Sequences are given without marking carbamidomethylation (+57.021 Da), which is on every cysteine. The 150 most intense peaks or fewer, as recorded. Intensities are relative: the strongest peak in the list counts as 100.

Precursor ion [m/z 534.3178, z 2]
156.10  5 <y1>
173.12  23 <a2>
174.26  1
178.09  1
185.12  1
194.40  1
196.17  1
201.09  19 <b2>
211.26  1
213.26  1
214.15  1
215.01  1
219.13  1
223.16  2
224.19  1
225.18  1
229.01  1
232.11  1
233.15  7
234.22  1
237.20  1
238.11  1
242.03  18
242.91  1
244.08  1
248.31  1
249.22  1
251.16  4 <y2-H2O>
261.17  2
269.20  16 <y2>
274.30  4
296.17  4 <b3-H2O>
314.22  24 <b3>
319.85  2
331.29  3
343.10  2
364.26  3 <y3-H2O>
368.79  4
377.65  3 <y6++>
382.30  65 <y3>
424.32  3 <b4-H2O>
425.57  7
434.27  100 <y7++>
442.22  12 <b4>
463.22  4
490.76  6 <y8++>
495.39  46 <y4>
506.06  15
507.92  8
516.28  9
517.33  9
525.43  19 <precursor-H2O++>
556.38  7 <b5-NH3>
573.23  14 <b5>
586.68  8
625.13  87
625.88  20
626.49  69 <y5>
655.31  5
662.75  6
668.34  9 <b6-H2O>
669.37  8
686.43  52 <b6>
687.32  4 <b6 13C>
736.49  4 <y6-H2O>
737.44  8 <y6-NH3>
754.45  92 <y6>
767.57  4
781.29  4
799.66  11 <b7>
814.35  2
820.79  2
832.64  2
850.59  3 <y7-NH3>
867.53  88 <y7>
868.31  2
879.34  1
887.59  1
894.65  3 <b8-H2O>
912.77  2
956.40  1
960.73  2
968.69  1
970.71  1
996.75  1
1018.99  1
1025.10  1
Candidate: SLLQMLLLH (almost certain)
Modified residues: none
Elemental formula: C49H86N12O12S
Explained intensity: 73%
Protein match: Uncharacterized protein (NWMN_0622, A0A0H3K7E8)
Position in protein: 101-109
Peptide ends: one end was not made by the enzyme

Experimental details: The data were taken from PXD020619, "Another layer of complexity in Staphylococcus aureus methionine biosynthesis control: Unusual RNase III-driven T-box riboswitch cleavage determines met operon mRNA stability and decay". Biological source: Staphylococcus aureus subsp. aureus str. Newman. The protein sample was treated with trypsin for digestion. Fragment m/z values are accurate only to about 0.5.